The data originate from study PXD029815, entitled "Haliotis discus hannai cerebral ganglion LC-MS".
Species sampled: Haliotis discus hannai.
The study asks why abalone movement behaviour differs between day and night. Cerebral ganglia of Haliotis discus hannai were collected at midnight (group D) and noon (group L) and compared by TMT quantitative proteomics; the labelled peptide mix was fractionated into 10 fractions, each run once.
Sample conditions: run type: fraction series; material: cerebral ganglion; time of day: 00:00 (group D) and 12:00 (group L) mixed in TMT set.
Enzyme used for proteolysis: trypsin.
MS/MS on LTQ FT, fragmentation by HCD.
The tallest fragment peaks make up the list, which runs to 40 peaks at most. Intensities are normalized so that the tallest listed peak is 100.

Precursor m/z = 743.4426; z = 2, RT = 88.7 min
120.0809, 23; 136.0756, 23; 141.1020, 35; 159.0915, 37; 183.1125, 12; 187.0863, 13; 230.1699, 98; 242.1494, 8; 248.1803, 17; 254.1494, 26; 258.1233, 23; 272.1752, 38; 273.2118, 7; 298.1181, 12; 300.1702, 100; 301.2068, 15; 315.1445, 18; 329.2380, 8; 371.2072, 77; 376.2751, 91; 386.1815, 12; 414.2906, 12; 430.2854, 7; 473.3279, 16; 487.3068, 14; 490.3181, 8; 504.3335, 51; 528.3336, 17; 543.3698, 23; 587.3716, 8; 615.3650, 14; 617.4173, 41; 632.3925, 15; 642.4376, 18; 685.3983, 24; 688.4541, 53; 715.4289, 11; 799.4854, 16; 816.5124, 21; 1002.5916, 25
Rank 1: LWAIWQALQK[+229.1629]
Posterior probability: 0.50
Alternatives: IWAIWQALQK[+229.1629] 0.50
Annotation for the leading candidate: {"376.2751": "y1", "504.3335": "y2", "617.4173": "y3", "688.4541": "y4", "816.5124": "y5", "1002.5916": "y6", "300.1702": "b2", "371.2072": "b3", "487.3068": "y2-NH3", "799.4854": "y5-NH3", "272.1752": "a2", "242.1494": "internal LQ", "258.1233": "internal WA", "315.1445": "internal WQ", "386.1815": "internal WQA", "159.0915": "imm W", "230.1699": "intact tag"}